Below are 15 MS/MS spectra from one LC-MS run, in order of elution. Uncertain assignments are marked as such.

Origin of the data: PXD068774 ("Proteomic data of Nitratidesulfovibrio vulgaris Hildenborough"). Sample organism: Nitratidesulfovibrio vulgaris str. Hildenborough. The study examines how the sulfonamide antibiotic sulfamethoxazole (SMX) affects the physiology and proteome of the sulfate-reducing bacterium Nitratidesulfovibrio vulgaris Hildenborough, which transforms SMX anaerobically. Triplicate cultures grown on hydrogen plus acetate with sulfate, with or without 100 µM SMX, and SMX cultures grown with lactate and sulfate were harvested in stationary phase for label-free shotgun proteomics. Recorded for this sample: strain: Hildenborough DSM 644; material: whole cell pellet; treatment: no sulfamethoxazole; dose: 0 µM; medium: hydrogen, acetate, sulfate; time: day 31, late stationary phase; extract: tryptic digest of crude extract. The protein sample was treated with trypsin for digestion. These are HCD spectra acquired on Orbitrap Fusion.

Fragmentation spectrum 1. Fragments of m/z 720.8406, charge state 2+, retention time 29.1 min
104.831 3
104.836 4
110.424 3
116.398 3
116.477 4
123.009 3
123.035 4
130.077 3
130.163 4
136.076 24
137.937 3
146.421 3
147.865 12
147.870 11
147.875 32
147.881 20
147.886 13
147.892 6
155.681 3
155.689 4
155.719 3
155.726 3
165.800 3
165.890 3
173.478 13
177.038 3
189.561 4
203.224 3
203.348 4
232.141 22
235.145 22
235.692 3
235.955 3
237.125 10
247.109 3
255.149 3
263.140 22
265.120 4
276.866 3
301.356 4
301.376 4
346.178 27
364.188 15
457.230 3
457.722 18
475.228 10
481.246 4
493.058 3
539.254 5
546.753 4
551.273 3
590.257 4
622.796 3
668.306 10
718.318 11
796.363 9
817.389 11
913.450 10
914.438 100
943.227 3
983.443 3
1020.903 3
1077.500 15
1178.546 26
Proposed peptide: VYTYPVQDQN(+0.98)GR [secure, 99%]
Backbone bonds with an ion: 8 of 11
Protein: histidine kinase (DVU_3152, Q726F6)
What each peak is: 914.438: y8, 346.178: b3-H2O, 1178.546: y10, 136.076: immonium Y, 263.140: b2, 232.141: y2, 235.145: a2, 457.722: y8^2, 364.188: b3, 1077.500: y9, 718.318: y6, 817.389: y7, 237.125: internal-YT-CO, 475.228: y4, 539.254: y9^2, 590.257: y5, 265.120: internal-YT, 247.109: internal-YT-H2O

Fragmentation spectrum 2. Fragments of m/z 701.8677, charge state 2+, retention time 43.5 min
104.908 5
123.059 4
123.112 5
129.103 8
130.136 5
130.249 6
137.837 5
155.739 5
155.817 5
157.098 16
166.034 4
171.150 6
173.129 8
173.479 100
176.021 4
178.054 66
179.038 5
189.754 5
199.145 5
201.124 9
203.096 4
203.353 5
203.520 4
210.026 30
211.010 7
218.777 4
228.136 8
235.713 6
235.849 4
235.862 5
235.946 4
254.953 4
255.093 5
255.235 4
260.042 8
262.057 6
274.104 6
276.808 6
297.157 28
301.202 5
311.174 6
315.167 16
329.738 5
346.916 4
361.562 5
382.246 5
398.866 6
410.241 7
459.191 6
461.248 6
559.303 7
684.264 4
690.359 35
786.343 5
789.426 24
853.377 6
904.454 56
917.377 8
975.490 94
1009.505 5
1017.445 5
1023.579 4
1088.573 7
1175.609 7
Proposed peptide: GVASIADVTQTQGR [secure, 99%]
Backbone bonds with an ion: 8 of 13
Protein: Type I secretion outer membrane protein, TolC family (DVU_1013, Q72DB6)
What each peak is: 975.490: y9, 904.454: y8, 690.359: y6, 297.157: b4-H2O, 789.426: y7, 157.098: b2, 315.167: b4, 201.124: internal-SI, 228.136: b3, 173.129: internal-SI-CO, 129.103: a2, 1088.573: y10, 1175.609: y11, 410.241: b5-H2O, 461.248: y4

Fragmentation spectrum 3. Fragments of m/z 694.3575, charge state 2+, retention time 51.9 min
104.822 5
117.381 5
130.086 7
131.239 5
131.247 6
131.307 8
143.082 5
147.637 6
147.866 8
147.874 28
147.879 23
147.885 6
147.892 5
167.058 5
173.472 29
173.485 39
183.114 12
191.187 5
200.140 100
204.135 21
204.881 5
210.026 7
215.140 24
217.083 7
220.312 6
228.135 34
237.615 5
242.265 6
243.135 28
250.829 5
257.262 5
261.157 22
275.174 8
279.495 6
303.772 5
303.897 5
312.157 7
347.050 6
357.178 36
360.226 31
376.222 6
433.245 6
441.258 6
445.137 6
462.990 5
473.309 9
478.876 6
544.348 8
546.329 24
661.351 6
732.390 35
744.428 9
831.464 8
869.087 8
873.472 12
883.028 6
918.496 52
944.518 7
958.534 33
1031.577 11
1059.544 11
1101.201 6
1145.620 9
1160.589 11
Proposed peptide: no peptide assigned

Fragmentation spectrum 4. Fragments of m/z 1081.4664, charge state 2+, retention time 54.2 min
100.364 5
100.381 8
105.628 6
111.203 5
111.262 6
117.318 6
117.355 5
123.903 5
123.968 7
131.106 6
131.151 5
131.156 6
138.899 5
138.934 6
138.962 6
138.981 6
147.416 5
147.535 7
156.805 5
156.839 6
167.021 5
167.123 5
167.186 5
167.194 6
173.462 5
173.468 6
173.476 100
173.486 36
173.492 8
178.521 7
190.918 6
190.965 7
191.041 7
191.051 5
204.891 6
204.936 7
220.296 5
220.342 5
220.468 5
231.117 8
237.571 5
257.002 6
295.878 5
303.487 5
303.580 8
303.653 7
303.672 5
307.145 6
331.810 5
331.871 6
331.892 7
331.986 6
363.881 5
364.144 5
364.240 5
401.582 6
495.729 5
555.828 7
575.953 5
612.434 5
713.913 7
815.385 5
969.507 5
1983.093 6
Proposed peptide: VMVNSENVDDDQTYMLC(+57.02)K with an M+1 precursor [uncertain, 50%]
What each peak is: 231.117: b2, 307.145: y2, 815.385: y6

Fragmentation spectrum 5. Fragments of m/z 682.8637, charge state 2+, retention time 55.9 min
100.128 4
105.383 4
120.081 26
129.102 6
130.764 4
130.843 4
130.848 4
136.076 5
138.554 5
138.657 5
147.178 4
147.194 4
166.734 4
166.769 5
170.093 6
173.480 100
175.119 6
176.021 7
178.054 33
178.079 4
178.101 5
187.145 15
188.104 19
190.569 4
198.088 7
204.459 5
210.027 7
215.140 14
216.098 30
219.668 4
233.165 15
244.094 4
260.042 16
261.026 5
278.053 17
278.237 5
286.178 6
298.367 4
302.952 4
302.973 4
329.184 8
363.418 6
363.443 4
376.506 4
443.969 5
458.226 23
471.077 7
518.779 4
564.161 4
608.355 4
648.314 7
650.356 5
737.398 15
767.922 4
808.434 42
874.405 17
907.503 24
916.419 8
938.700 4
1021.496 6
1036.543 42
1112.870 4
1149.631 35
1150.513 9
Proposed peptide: (+57.02)-SALEVAEAAYKR [favoured, 70%]
What each peak is: 1036.543: y9, 808.434: y7, 1149.631: y10, 216.098: b2, 907.503: y8, 458.226: b4, 188.104: a2, 737.398: y6, 329.184: b3, 198.088: b2-H2O, 175.119: y1, 136.076: immonium Y, 608.355: y5, 518.779: y9^2

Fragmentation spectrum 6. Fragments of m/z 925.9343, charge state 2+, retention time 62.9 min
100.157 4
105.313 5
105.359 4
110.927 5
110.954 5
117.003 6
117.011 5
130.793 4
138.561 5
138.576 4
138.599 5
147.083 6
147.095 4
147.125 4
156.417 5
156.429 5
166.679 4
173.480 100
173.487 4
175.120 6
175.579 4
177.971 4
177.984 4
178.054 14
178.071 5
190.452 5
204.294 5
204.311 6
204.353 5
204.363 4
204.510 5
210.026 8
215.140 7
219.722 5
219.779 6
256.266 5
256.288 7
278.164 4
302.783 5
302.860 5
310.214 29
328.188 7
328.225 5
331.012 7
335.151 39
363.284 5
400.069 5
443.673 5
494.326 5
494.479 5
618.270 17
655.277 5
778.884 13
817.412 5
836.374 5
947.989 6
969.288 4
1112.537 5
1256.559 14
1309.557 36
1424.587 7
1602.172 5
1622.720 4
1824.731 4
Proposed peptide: LTLVDPSSSDFAPAN(+0.98)C(+57.02)R [secure, 99%]
Backbone bonds with an ion: 8 of 16
Protein: Phosphoenolpyruvate synthase (DVU_0246, Q72FG7)
What each peak is: 335.151: y2, 1309.557: y12, 310.214: b3-H2O, 618.270: y5, 215.140: b2, 328.188: internal-LVD, 1424.587: y13, 175.120: y1, 836.374: y7, 328.225: b3, 655.277: y12^2

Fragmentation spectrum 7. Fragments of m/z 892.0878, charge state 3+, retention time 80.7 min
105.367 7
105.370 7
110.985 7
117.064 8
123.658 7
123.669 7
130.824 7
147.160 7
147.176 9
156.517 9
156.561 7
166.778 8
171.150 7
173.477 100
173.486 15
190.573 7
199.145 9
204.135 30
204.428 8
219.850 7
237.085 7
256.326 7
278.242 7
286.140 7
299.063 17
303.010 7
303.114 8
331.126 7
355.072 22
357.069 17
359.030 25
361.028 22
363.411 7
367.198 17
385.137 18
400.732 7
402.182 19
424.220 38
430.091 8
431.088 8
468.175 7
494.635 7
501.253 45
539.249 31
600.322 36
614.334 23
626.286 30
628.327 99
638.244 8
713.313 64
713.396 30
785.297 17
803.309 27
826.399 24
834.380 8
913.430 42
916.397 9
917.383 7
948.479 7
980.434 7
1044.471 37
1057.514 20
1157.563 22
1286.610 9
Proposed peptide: VVAC(+57.02)AVLPGDDTSTEIMSISSN(+0.98)GYGK with an M+2 precursor [favoured, 75%]
What each peak is: 713.313: y7, 501.253: b5, 913.430: y9, 424.220: y4, 1044.471: y10, 600.322: b6, 539.249: y5, 713.396: b7, 204.135: y2, 626.286: y6, 826.399: y8, 1157.563: y11, 402.182: internal-VAC(+57.02)A, 385.137: internal-PGDD, 367.198: y3, 199.145: b2, 1286.610: y12, 303.114: internal-AC(+57.02)A, 980.434: y19^2, 171.150: a2

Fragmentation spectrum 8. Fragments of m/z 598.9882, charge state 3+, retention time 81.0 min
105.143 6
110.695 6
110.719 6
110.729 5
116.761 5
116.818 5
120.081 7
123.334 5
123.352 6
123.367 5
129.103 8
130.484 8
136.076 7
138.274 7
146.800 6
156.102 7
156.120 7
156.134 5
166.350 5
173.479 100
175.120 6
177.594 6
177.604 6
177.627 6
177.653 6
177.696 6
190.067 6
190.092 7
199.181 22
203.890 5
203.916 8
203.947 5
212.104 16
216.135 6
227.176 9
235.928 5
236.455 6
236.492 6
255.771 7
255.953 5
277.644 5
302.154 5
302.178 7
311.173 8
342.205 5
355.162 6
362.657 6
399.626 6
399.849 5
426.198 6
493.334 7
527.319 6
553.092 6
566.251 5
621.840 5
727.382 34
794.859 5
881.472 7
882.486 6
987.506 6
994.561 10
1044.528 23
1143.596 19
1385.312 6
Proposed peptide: ILDPNVVGVEH(+57.02)YGVAR [outside chance, 30%]; ILDPNVVGVE(+57.02)HYGVAR [outside chance, 5%]
Same sequence; the site is what is uncertain.
What each peak is, taking the likeliest candidate: 727.382: y13^2, 1044.528: y9, 199.181: a2, 1143.596: y10, 227.176: b2, 311.173: internal-PNV, 136.076: immonium Y, 987.506: y8, 175.120: y1, 426.198: internal-DPNV, 342.205: b3, 621.840: y11^2

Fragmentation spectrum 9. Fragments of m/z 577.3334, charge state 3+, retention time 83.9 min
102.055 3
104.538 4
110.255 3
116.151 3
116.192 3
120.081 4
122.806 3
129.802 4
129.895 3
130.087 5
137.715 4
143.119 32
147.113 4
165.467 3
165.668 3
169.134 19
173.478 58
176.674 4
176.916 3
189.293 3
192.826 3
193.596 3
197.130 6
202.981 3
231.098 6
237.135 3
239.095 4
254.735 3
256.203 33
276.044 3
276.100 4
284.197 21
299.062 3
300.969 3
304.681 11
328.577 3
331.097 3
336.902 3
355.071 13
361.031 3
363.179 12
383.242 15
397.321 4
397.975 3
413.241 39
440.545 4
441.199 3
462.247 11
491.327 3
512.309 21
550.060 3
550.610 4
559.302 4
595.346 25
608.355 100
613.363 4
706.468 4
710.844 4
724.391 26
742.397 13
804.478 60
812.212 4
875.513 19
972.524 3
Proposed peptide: (+57.02)-LLEVTEIAPVPQHVK [favoured, 75%]
What each peak is: 608.355: y5, 804.478: y7, 413.241: b3, 256.203: a2, 143.119: a1, 724.391: b6-H2O, 595.346: b5-H2O, 284.197: b2, 512.309: b4, 169.134: internal-PV-CO, 875.513: y8, 383.242: y3, 742.397: b6, 363.179: internal-PQH, 304.681: y5^2, 462.247: internal-VPQH, 197.130: internal-PV, 231.098: internal-TE, 130.087: y1-NH3, 559.302: internal-PVPQH, 147.113: y1, 613.363: b5, 237.135: internal-HV, 102.055: immonium E

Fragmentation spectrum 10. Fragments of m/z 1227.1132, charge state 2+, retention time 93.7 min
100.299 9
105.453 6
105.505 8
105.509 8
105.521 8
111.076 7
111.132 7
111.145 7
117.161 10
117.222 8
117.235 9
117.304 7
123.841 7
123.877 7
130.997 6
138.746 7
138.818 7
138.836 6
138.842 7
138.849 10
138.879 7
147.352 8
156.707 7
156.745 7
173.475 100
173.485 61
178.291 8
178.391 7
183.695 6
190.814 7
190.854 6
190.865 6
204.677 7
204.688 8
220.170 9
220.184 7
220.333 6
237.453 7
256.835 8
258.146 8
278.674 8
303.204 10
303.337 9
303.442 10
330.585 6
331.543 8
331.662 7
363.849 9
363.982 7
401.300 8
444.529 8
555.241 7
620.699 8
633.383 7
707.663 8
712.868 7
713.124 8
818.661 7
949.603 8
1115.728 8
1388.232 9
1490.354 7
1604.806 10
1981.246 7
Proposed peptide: SAVLYADQPSLSQLGC(+57.02)EPLTFR with an M+1 precursor [uncertain, 55%]
What each peak is: 1604.806: y14, 258.146: b3, 633.383: y5

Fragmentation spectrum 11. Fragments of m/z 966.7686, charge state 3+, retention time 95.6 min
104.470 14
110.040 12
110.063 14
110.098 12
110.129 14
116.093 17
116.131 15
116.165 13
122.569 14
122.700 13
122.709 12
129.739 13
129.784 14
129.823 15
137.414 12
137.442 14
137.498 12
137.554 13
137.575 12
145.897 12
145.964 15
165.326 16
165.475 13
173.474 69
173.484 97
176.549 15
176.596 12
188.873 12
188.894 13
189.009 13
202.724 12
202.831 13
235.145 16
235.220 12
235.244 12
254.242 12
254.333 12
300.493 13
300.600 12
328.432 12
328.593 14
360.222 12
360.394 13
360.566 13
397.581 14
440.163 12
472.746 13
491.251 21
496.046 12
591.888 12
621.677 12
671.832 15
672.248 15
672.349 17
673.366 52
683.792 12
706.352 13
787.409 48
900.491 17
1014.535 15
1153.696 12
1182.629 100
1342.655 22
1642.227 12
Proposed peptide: GHNPC(+57.02)ISC(+57.02)GAC(+57.02)ELVC(+57.02)PANINPSNLSR with an M+1 precursor [probable, 90%]
Backbone bonds with an ion: 7 of 25
Protein: Electron transport complex protein RnfC, putative (DVU_2792, Q727R3)
What each peak is: 1182.629: y11, 673.366: y6, 787.409: y7, 1342.655: y12, 900.491: y8, 1014.535: y9, 671.832: y12^2, 672.248: b12^2

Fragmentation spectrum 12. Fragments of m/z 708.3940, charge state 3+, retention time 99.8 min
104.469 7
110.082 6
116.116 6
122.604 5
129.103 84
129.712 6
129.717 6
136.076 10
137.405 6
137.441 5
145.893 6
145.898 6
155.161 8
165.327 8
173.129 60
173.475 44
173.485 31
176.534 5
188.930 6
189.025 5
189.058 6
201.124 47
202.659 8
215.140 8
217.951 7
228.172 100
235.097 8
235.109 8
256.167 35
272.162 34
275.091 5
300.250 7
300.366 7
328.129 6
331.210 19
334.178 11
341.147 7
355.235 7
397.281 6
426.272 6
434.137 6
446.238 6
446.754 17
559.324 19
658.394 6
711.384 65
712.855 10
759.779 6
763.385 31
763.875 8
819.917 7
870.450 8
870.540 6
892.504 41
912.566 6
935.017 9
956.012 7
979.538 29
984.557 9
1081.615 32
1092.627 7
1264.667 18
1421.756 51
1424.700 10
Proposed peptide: (+57.02)-VVVAYIPNEPPRWPSLTK [outside chance, 30%]
What each peak is: 228.172: a2, 129.103: a1, 711.384: y12^2, 1421.756: y12, 256.167: b2, 1081.615: y9, 334.178: internal-VAY, 136.076: immonium Y, 984.557: y8, 341.147: internal-PNE, 355.235: b3, 426.272: b4

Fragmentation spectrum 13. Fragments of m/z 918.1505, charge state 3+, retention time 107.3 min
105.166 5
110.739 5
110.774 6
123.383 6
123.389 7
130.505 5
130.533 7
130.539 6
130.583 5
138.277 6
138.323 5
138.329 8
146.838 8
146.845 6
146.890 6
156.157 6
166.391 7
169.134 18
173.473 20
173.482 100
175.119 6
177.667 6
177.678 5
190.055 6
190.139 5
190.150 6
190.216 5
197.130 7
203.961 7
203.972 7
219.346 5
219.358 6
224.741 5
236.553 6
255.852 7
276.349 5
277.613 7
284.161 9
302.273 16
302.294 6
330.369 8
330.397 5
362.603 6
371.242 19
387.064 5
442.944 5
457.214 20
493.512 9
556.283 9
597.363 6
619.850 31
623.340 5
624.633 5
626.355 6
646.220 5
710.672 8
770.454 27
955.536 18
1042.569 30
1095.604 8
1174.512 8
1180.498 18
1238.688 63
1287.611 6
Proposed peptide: AAADILAGTC(+57.02)DDLLLPVSGQGGTALPVR with an M+1 precursor [probable, 90%]
Backbone bonds with an ion: 8 of 27
Protein: Sensory/regulatory protein RpfC (DVU_3045, Q726R1)
What each peak is: 1238.688: y13, 619.850: y13^2, 1042.569: y11, 770.454: y8, 371.242: y3, 955.536: y10, 284.161: internal-PVS, 1174.512: b12, 626.355: b7, 175.119: y1

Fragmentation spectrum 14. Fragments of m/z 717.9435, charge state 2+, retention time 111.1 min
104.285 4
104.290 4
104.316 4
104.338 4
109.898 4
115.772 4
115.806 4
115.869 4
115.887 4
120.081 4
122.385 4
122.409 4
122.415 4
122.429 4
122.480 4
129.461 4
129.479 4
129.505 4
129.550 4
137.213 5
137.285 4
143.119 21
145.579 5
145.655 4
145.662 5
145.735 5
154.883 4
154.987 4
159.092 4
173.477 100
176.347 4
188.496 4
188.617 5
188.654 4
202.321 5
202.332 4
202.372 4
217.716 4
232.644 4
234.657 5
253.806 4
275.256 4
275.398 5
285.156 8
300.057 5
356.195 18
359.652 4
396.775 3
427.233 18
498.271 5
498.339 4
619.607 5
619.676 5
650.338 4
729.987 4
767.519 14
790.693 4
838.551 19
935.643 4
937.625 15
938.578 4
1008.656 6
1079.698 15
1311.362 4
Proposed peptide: (+57.02)-IGGAAAVAGVIPLLR [favoured, 75%]
What each peak is: 143.119: a1, 838.551: y8, 427.233: b5, 356.195: b4, 1079.698: y11, 937.625: y9, 767.519: y7, 285.156: b3, 1008.656: y10, 498.271: b6, 498.339: y4

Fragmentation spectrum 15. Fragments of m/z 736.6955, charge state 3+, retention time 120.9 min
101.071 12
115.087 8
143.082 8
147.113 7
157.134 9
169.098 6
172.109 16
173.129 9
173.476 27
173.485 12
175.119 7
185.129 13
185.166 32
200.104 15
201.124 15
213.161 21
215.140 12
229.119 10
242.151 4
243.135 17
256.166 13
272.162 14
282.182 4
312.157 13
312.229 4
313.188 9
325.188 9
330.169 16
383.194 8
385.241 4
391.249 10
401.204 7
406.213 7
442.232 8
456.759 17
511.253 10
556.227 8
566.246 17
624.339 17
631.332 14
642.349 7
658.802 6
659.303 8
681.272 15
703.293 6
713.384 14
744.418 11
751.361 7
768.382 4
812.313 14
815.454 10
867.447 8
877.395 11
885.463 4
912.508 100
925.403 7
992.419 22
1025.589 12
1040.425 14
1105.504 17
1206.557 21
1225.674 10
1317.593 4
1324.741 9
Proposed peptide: (+57.02)-AALESIALQTLDIMDC(+57.02)MQK [favoured, 70%]
What each peak is: 624.339: b6-H2O, 566.246: y4, 330.169: internal-LES, 172.109: a2, 681.272: y5, 200.104: b2, 812.313: y6, 713.384: b7, 1040.425: y8, 272.162: internal-SIA, 312.157: internal-LES-H2O, 101.071: a1, 511.253: b5-H2O, 313.188: b3, 442.232: b4, 406.213: y3, 147.113: y1, 401.204: internal-ALES, 642.349: b6, 925.403: y7